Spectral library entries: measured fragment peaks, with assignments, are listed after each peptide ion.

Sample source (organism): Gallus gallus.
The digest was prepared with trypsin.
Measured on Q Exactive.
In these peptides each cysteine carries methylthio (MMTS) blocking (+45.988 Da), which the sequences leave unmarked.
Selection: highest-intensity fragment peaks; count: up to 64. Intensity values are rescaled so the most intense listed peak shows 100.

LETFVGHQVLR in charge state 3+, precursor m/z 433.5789
102.056	21	Imm-E
104.053	13	?
110.072	24	Imm-H
120.081	65	Imm-F
129.102	19	?
130.078	6	?
136.075	42	?
141.095	6	?
147.105	8	?
158.090	9	y1-NH3
167.091	8	?
175.119	37	y1
183.116	7	?
185.121	12	?
187.112	4	?
195.090	12	int. GH
197.130	4	?
201.124	72	?
203.106	5	?
207.113	12	?
213.092	14	?
215.139	58	a2
219.143	14	?
221.129	68	int. TF-CO
229.118	13	?
231.099	6	int. ET
243.135	21	b2
249.124	32	int. TF
266.130	4	?
271.171	5	?
288.198	10	?
294.164	5	?
301.187	6	?
306.160	46	?
314.150	6	?
323.146	9	int. GHQ
326.698	27	y5 2+
337.690	5	?
342.146	5	?
355.209	32	y6 2+
360.159	9	?
387.268	16	y3
404.743	28	y7 2+
422.211	7	int. VGHQ
448.256	6	?
478.274	13	y8 2+
486.303	5	?
498.302	6	y4-NH3
508.219	17	?
515.330	35	y4
528.801	10	y9 2+
538.247	5	?
575.313	7	?
584.318	9	y10-H2O 2+
632.377	12	?
635.297	9	?
639.260	32	?
652.389	23	y5
655.417	5	?
692.387	4	y6-NH3
703.415	11	?
709.410	100	y6
808.479	57	y7
955.548	11	y8
Match probability: 99%

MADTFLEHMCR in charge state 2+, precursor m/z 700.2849
102.054	9	Imm-E
104.053	67	Imm-M
110.072	34	Imm-H
120.081	100	Imm-F
130.075	39	?
136.076	89	?
143.117	13	?
147.107	23	?
159.088	15	?
169.107	13	?
171.112	14	?
173.121	10	?
175.101	98	?
181.097	8	?
185.139	14	?
187.104	12	?
189.087	11	?
197.129	6	?
199.090	9	?
201.112	10	?
203.090	33	?
213.133	11	?
215.137	13	int. LE-CO
217.094	17	?
221.109	16	?
233.166	8	?
235.130	6	?
240.110	13	?
243.134	11	int. LE
249.138	23	?
258.117	12	?
270.122	15	?
283.145	47	?
288.120	10	int. ADT
292.131	6	?
311.145	25	?
318.116	31	b3
324.115	12	y2
346.141	10	?
357.177	6	?
401.149	8	b4-H2O
419.160	11	b4
421.245	7	?
455.154	13	y3
541.734	10	y8 2+
568.312	54	?
592.216	56	y4
595.287	12	?
628.341	11	?
634.768	8	y10 2+
708.372	16	?
721.258	57	y5
820.461	17	?
834.341	69	y6
950.486	10	?
974.512	12	?
981.411	46	y7
1035.508	23	?
1051.538	10	?
1082.464	30	y8
1087.594	21	?
1148.589	17	?
1197.483	43	y9
1268.510	13	y10
Match probability: 99%

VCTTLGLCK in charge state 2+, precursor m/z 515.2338
102.054	11	?
110.072	50	?
120.081	100	?
122.010	23	?
128.061	10	?
129.097	62	?
130.081	30	?
136.076	84	?
141.081	20	?
143.118	43	?
147.112	47	y1
157.109	9	?
159.087	25	?
169.119	33	?
171.104	17	?
173.091	47	?
175.099	52	?
181.097	8	?
185.120	23	?
187.129	28	?
193.096	11	?
197.129	59	?
199.180	10	?
201.120	41	?
204.135	36	?
209.092	10	?
214.154	49	?
215.135	18	?
218.147	8	?
221.079	85	a2
224.139	36	?
229.117	9	?
231.097	17	?
235.144	11	?
242.136	22	?
249.093	22	?
254.150	13	?
267.142	18	?
272.161	22	?
289.187	10	?
296.110	47	y2
310.195	10	?
338.167	8	?
351.194	8	?
367.145	9	?
373.204	12	?
388.198	33	?
406.210	26	?
409.192	11	y3
466.214	37	y4
495.293	18	?
507.292	14	?
576.315	24	?
579.301	23	y5
608.373	10	?
650.386	11	?
675.341	11	?
677.361	41	?
680.347	21	y6
781.396	37	y7
790.447	25	?
799.543	9	?
930.395	33	y8
983.537	13	?
Match probability: 99%

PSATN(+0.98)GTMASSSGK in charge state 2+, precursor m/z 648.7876
110.072	5	?
112.087	1	?
127.086	1	?
129.098	6	?
131.081	1	int. SA-CO
136.076	1	?
147.113	3	y1
157.098	12	a2
159.076	2	int. SA
167.082	11	b2-H2O
169.097	2	?
175.119	11	?
186.124	11	y2-H2O
199.094	1	?
204.135	3	y2
210.125	2	?
214.119	5	?
238.118	12	b3-H2O
242.114	1	?
246.150	1	?
256.129	9	b3
272.172	100	?
283.140	2	?
291.166	4	y3
339.166	4	b4-H2O
357.170	5	?
378.198	5	y4
465.231	9	y5
472.205	5	b5
482.279	2	?
512.213	3	?
536.269	6	y6
566.222	4	?
568.292	2	?
571.286	2	?
578.266	2	?
596.277	3	?
638.294	2	?
639.784	6	prec-H2O 2+
653.256	3	?
667.308	4	y7
725.322	6	?
825.376	17	y9
910.391	2	?
922.392	2	y10-H2O
924.406	3	?
940.406	23	y10
980.469	2	?
1024.433	24	y11-NH3
1041.448	13	y11
1082.481	6	?
1112.492	11	y12
1181.522	4	y13-H2O
1199.520	16	y13
Match probability: 99%

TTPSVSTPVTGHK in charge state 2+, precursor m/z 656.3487
104.053	32	?
106.049	6	?
110.072	9	Imm-H
120.081	13	?
129.102	31	y1-H2O
130.090	17	?
136.076	6	?
141.102	3	?
147.113	21	y1
157.099	10	?
159.096	2	?
167.078	7	?
169.104	3	?
173.079	2	?
175.114	14	?
177.102	29	?
187.113	8	?
201.087	2	?
204.133	100	?
205.114	49	?
215.139	5	?
226.110	2	?
230.077	3	?
238.140	2	?
244.159	5	?
247.075	7	?
256.138	2	?
266.149	7	?
269.109	2	?
275.126	2	?
301.151	10	?
319.161	66	?
337.141	5	?
341.217	5	?
395.157	3	?
415.180	2	?
433.195	10	?
442.238	5	y4
451.206	35	?
481.190	3	?
485.249	5	?
546.297	4	y11-H2O 2+
555.302	22	y11 2+
598.271	8	?
620.275	8	?
638.352	20	?
739.411	5	y7
826.442	22	y8
925.511	10	y9
973.468	4	?
1012.543	12	y10
1109.597	10	y11
Match probability: 99%